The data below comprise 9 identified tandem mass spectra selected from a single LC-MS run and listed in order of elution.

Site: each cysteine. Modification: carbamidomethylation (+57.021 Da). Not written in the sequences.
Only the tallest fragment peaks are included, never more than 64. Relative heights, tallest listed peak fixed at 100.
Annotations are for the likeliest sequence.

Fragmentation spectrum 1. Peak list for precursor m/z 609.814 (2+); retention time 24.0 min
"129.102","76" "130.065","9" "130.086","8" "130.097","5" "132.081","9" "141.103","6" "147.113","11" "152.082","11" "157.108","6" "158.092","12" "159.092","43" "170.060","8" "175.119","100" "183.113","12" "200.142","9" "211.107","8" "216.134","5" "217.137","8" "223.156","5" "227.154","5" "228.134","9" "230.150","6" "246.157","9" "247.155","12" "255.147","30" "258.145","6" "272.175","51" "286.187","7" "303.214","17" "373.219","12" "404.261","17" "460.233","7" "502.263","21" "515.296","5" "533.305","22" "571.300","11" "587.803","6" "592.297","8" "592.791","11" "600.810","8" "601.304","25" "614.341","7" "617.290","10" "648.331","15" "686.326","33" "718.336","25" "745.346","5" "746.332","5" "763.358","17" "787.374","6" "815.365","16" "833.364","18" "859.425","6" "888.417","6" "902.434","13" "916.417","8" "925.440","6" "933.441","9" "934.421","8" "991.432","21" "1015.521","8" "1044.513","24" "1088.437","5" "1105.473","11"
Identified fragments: y1 175.119, y2 303.214, y3 404.261, y4 533.305, y5 648.331, y6 763.358, y7(2+) 460.233, b4 571.300, b5 686.326, b6 815.365, b7 916.417, b8 1044.513, y1-18 157.108, y1-17 158.092, y2-17 286.187, y4-18 515.296, y6-18 745.346, y6-17 746.332, y7-17 902.434, y8-17 1015.521, a2 272.175, a6 787.374, a7 888.417, precursor-18(2+) 600.810, precursor-17(2+) 601.304, TK internal 230.150, immonium W 159.092
Candidates, best first:
1. WIRDDETKR, firm, 99%
Elemental formula: C52H83N17O17 | Protein match: HTH cro/C1-type domain-containing protein (TDE_2608, Q73JG7) | Protein positions: 355-363 | Order not fixed by the main ion series: W1-I2

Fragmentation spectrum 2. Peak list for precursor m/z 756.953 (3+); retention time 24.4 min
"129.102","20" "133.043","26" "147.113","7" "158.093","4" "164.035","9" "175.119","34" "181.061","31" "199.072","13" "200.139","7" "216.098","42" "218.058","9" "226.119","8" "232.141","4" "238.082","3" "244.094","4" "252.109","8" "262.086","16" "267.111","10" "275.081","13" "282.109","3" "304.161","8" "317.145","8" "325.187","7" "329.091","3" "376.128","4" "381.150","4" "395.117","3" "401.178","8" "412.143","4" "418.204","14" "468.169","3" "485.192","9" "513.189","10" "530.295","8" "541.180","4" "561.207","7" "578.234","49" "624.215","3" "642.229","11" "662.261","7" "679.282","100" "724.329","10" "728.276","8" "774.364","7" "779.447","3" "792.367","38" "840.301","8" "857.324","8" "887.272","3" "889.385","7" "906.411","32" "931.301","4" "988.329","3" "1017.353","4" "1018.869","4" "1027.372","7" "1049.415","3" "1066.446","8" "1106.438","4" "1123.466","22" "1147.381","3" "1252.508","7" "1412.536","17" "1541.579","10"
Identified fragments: y1 175.119, y2 304.161, y3 418.204, y4 578.234, y5 679.282, y6 792.367, y7 906.411, y8 1066.446, y9 1123.466, y10 1252.508, y11 1412.536, y12 1541.579, y16(2+) 1027.372, b2 216.098, b3 317.145, b6 728.276, b7 857.324, b8 1017.353, y1-17 158.093, y3-17 401.178, y4-17 561.207, y5-17 662.261, y6-18 774.364, y7-17 889.385, y8-17 1049.415, y9-17 1106.438, y16-17(2+) 1018.869, b2-17 199.072, b7-17 840.301, GC internal 218.058, NE internal 244.094, NH internal 252.109, TC internal 262.086, HE internal 267.111, CN internal 275.081, TCN internal 376.128, NHE internal 381.150, CNH internal 412.143, TCNH internal 513.189, CNHE internal 541.180, immonium C(cam) 133.043
Candidates, best first:
1. SQTCNHECEGCNLTCNER, firm, 99%
Elemental formula: C83H133N31O36S4 | Protein match: Iron-sulfur cluster carrier protein (TDE_2518, Q73JW9) | Protein positions: 2-19 | Order not fixed by the main ion series: S1-Q2, C4-H6

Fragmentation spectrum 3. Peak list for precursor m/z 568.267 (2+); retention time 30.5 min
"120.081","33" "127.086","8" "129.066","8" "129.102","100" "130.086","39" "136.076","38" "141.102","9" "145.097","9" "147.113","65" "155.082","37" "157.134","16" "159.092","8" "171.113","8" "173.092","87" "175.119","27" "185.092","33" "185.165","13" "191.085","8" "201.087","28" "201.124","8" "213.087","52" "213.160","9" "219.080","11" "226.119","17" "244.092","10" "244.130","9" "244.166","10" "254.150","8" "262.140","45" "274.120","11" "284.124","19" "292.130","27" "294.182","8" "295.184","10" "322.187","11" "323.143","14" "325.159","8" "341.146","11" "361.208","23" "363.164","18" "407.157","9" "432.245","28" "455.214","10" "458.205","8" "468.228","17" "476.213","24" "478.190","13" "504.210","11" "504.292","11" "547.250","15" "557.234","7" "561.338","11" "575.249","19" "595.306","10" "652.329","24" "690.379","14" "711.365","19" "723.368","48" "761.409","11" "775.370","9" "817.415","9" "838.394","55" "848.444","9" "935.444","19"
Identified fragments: y1 147.113, y2 262.140, y3 361.208, y4 432.245, y5 595.306, y6 652.329, y7 723.368, y8 838.394, y9 935.444, y9(2+) 468.228, b2 201.087, y1-18 129.102, y1-17 130.086, y2-18 244.130, a2 173.092, AG internal 129.066, AV internal 171.113, PD-28 internal 185.092, PD internal 213.087, DAG internal 244.092, PDA internal 284.124, AGY internal 292.130, PDAG internal 341.146, AGYA internal 363.164, DAGY internal 407.157, PDAGY internal 504.210, PDAGYA internal 575.249, immonium Y 136.076
Candidates, best first:
1. AEPDAGYAVDK, firm, 99%
Elemental formula: C49H74N12O19 | Protein match: Bacterial repeat domain-containing protein (TDE_0741, Q73PQ6) | Protein positions: 169-179 | Order not fixed by the main ion series: A1-E2

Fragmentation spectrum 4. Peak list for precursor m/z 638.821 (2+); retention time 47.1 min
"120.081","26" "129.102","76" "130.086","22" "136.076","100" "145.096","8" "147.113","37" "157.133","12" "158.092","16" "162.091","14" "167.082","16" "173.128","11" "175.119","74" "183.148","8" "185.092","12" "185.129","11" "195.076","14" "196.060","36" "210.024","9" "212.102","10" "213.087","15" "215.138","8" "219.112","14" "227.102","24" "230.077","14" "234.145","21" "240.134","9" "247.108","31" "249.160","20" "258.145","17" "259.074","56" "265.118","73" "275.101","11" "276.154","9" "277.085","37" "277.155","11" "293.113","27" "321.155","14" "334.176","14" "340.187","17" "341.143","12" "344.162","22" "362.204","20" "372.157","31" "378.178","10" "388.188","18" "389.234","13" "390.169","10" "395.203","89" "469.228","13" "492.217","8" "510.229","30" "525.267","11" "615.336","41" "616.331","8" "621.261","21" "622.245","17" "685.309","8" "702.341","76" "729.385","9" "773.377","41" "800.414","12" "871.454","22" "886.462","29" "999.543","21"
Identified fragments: y1 147.113, y2 276.154, y3 389.234, y5 615.336, y6 729.385, y7 800.414, y8 871.454, b2 293.113, y1-18 129.102, y1-17 130.086, y2-18 258.145, b2-18 275.101, b3-18 388.188, a2 265.118, PEL internal 340.187, NPE internal 341.143, PELE internal 469.228, immonium Y 136.076
Candidates, best first:
1. EYLAANPELEK, good, 90%
Elemental formula: C57H89N13O20 | Protein match: Alpha-1,4 glucan phosphorylase (glgP, Q73JK7) | Protein positions: 707-717 | Order not fixed by the main ion series: E1-Y2, P7-E8

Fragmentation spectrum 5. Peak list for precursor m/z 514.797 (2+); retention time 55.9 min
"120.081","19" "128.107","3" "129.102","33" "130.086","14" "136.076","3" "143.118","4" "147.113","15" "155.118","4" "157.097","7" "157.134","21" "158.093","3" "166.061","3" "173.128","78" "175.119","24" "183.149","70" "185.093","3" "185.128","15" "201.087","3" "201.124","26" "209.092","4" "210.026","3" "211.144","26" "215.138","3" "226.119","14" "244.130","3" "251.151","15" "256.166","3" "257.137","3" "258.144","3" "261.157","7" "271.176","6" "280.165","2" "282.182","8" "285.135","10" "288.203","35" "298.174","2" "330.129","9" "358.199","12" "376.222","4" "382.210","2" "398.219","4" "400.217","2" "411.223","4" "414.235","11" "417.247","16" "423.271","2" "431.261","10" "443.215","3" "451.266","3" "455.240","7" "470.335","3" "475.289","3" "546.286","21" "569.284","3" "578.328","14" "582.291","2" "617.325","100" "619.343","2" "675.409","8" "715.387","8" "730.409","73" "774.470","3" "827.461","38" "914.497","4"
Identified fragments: y1 147.113, y2 261.157, y4 431.261, y5 578.328, y6 715.387, y6(2+) 358.199, b2 201.124, b4 451.266, y1-18 129.102, y1-17 130.086, y2-17 244.130, y4-17 414.235, a2 173.128, a4 423.271, LHF internal 398.219, LHFG internal 455.240, immonium F 120.081
Candidates, best first:
1. SILHFGLNK, good, 95%
Elemental formula: C48H77N13O12 | Protein match: Conserved domain protein (TDE_2737, Q73J39) | Protein positions: 96-104 | Order not fixed by the main ion series: S1-I2, G6-L7
Apparently also in the isolation window: LSPLAEELR, 2+, precursor 514.29. Ions: y1 175.119, y2 288.203, b3 298.174, y3 417.247, y4 546.286, y5 617.325, y6 730.409, y7 827.461, y8 914.497

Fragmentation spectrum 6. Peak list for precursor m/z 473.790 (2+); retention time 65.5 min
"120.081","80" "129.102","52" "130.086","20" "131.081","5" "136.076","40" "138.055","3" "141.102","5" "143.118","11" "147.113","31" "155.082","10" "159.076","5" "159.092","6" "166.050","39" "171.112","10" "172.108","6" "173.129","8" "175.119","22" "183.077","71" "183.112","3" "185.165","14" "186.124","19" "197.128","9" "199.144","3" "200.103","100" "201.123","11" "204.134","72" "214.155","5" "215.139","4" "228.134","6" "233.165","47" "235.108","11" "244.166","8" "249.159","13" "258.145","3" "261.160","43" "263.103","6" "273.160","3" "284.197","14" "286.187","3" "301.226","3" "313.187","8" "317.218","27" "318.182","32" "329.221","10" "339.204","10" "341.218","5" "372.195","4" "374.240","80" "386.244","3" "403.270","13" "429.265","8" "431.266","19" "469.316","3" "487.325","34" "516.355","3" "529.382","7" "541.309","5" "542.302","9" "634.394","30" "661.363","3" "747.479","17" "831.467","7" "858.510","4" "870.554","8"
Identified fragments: y1 147.113, y2 204.134, y3 317.218, y4 374.240, y5 487.325, y5(2+) 244.166, y6 634.394, y7 747.479, b2 200.103, b3 313.187, y1-18 129.102, y1-17 130.086, y2-18 186.124, y8-17 858.510, b2-17 183.077, a2 172.108, IG-28 internal 143.118, IG internal 171.112, GLG internal 228.134, LF-28 internal 233.165, LF internal 261.160, IGL internal 284.197, FIG internal 318.182, IGLG internal 341.218, LFIG internal 431.266, immonium F 120.081
Candidates, best first:
1. AQLFIGLGK, firm, 99%
Elemental formula: C45H75N11O11 | Protein match: Probable cytosol aminopeptidase (pepA, Q73QZ3) | Protein positions: 52-60 | Order not fixed by the main ion series: A1-Q2

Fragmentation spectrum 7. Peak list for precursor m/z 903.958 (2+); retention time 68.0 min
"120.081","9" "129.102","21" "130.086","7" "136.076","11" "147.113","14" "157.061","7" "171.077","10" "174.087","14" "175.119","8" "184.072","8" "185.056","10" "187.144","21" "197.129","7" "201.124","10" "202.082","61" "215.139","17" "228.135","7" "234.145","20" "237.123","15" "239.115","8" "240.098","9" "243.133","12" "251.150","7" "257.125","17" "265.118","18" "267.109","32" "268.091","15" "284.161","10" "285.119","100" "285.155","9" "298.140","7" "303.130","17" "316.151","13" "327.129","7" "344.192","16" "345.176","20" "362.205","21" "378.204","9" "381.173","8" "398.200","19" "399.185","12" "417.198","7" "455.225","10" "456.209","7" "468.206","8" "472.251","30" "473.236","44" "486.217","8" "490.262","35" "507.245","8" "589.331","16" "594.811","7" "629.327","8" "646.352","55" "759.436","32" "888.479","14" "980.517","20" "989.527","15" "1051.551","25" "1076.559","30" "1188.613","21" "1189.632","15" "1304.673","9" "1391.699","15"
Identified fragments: y1 147.113, y2 234.145, y3 362.205, y4 490.262, y5 589.331, y6 646.352, y7 759.436, y8 888.479, y9 989.527, y10 1076.559, y11 1189.632, y12 1304.673, y13 1391.699, b2 202.082, b3 303.130, y1-18 129.102, y1-17 130.086, y3-18 344.192, y3-17 345.176, y4-18 472.251, y4-17 473.236, y6-17 629.327, b2-18 184.072, b2-17 185.056, b3-18 285.119, b4-18 398.200, b4-17 399.185, b5-17 486.217, a2 174.087, TL-28 internal 187.144, TL-18 internal 197.129, LS internal 201.124, TL internal 215.139, VQ internal 228.135, EL internal 243.133, QQ internal 257.125, GVQ internal 285.155, LSD-18 internal 298.140, LSD internal 316.151, TLSD internal 417.198
Candidates, best first:
1. NSTLSDLSTELGVQQSK, firm, 99%
Elemental formula: C74H127N21O31 | Protein match: Uncharacterized protein (TDE_2293, Q73KC5) | Protein positions: 53-69 | Order not fixed by the main ion series: N1-S2

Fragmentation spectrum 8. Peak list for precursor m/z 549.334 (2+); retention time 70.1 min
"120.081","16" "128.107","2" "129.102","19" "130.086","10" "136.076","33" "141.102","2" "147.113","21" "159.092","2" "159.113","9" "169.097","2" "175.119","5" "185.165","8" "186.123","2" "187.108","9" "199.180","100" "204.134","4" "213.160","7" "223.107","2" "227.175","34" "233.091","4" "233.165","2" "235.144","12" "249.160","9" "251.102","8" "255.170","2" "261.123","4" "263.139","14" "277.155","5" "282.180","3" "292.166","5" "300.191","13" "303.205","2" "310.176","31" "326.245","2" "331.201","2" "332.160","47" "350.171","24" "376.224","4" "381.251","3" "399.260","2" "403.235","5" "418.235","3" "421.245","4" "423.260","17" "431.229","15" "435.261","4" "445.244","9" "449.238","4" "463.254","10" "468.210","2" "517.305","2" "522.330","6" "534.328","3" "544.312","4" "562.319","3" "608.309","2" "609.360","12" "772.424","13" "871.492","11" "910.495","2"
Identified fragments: y1 147.113, y2 310.176, y3 423.260, y4 522.330, y5 609.360, y6 772.424, y7 871.492, b2 227.175, b3 326.245, y1-18 129.102, y1-17 130.086, y2-18 292.166, a2 199.180, SV-28 internal 159.113, SV-18 internal 169.097, IV-28 internal 185.165, SV internal 187.108, IV internal 213.160, YS-28 internal 223.107, YS-18 internal 233.091, VY-28 internal 235.144, LY-28 internal 249.160, YS internal 251.102, VY internal 263.139, LY internal 277.155, SVL-18 internal 282.180, SVL internal 300.191, VYS-18 internal 332.160, VYS internal 350.171, IVY internal 376.224, VYSV internal 449.238, IVYS internal 463.254, immonium Y 136.076
Candidates, best first:
1. LIVYSVLYK, firm, 99%
Elemental formula: C55H88N10O13 | Protein match: Uncharacterized protein (TDE_1128, Q73NM4) | Protein positions: 89-97 | Order not fixed by the main ion series: none

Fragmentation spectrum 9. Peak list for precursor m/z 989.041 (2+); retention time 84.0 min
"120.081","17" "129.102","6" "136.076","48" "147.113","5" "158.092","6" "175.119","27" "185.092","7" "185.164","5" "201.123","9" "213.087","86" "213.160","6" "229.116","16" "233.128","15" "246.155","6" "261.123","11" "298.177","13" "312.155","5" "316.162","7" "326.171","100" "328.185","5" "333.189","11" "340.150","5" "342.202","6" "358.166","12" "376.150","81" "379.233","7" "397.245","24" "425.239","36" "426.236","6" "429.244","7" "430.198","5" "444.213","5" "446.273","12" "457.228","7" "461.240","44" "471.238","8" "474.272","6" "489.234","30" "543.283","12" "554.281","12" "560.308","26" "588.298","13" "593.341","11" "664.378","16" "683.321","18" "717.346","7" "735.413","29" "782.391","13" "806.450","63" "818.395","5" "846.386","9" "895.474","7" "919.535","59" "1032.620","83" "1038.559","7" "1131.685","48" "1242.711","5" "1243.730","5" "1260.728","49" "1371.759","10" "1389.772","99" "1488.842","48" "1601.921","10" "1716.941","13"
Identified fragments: y1 175.119, y2 246.155, y3 333.189, y4 446.273, y5 593.341, y6 664.378, y7 735.413, y8 806.450, y9 919.535, y10 1032.620, y11 1131.685, y12 1260.728, y13 1389.772, y14 1488.842, y15 1601.921, y16 1716.941, b2 261.123, b3 376.150, b4 489.234, b5 588.298, b6 717.346, b7 846.386, y1-17 158.092, y3-17 316.162, y4-17 429.244, y12-18 1242.711, y13-18 1371.759, a2 233.128, a4 461.240, a5 560.308, a7 818.395, PD-28 internal 185.092, LV-28 internal 185.164, LS internal 201.123, PD internal 213.087, LV internal 213.160, DL internal 229.116, PDL internal 326.171, DLV internal 328.185, LVE internal 342.202, PDLV internal 425.239, DLVE internal 457.228, PDLVE internal 554.281, PDLVEE internal 683.321, immonium F 120.081, immonium Y 136.076
Candidates, best first:
1. YPDLVEEVLIAAAFLSAR, firm, 99%
Elemental formula: C92H145N21O27 | Protein match: ATP-dependent helicase HrpA, putative (TDE_1654, Q73M56) | Protein positions: 470-487 | Order not fixed by the main ion series: Y1-P2

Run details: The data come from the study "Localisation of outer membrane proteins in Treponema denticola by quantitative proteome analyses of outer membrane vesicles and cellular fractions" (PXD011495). Sample from Treponema denticola ATCC 35405. Conditions of this sample: strain: ATCC 35405. Proteolysis was carried out with trypsin. Run on Q Exactive.